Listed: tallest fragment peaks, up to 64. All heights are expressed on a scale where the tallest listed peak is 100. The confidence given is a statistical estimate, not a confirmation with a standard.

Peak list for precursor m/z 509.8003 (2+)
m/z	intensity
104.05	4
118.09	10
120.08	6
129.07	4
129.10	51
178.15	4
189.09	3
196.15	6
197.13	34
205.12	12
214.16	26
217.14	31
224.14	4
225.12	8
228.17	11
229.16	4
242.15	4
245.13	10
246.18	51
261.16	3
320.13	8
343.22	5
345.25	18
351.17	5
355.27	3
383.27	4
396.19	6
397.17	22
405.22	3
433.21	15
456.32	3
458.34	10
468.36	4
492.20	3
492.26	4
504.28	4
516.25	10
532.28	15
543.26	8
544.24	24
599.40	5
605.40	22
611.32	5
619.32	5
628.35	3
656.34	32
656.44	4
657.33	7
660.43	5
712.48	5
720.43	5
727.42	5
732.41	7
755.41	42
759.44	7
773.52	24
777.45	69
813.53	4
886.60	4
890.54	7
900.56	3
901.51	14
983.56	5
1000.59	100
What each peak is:
118.09 → y1 +V
246.18 → y2 +K
345.25 → y3 +V
458.34 → y4 +L
605.40 → y5 +F
720.43 → y6 +D
777.45 → y7 +G
890.54 → y8 +I
242.15 → b2 +QI
901.51 → b8
228.17 → y2-H2O
229.16 → y2-NH3
759.44 → y7-H2O
224.14 → b2-H2O
225.12 → b2-NH3
396.19 → b4-H2O
397.17 → b4-NH3
543.26 → b5-H2O
544.24 → b5-NH3
656.34 → b6-H2O
657.33 → b6-NH3
755.41 → b7-H2O
214.16 → a2
261.16 → FL internal
320.13 → GDF internal
433.21 → IGDF internal
120.08 → Imm-F
Peptide matches:
* QIGDFLVKV 0.99
PTMs: none
Calculated mass: 1017.5859 Da
Precursor error: +0.2 ppm
Organism: Homo sapiens
Measured neutral mass: 1017.586 Da
Likely interfering peptide: MIIKLITSV, 2+, precursor 509.32. Ions: y2 205.12, b2 245.13, b5 599.40, y6 660.43, b6 712.48, y7 773.52, b7 813.53, y8 886.60, b8 900.56

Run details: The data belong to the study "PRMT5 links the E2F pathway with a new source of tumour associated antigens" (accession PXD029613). Material from Homo sapiens was analysed. The sample: strain: HCT116; material: colon cancer cells. Was there a digestion step? No, the peptides were measured without protease treatment. The instrument was Orbitrap Fusion Lumos.